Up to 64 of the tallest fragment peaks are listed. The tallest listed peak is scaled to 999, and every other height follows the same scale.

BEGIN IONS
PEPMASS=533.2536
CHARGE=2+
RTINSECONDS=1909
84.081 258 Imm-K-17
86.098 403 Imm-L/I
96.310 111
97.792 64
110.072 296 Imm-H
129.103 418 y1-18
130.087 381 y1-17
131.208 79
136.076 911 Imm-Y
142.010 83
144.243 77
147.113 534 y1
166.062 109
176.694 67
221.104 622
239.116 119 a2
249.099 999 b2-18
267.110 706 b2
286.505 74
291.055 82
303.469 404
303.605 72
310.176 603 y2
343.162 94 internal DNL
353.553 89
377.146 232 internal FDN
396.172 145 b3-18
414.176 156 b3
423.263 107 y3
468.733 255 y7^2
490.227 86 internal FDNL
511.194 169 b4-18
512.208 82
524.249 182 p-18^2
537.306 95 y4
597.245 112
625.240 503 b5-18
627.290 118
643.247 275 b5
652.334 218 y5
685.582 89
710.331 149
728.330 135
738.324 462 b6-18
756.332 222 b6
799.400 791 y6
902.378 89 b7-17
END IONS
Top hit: EHFDNLYK - 99%
Theoretical neutral mass: 1064.4927 Da | Precursor mass error: -0.1 ppm | Bond coverage: 7 of 7 | Residues whose order the peaks leave open: none

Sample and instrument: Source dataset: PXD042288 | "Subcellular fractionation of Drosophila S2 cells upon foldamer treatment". The sample was taken from Drosophila melanogaster. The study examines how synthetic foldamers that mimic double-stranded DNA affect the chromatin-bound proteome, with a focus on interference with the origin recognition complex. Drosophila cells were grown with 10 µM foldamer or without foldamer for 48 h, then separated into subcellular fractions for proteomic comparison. Sample details: material: cultured cells; medium: Schneider's Drosophila medium; time: 48 h. Proteins were digested with trypsin. Data were collected with HCD fragmentation on Q Exactive HF.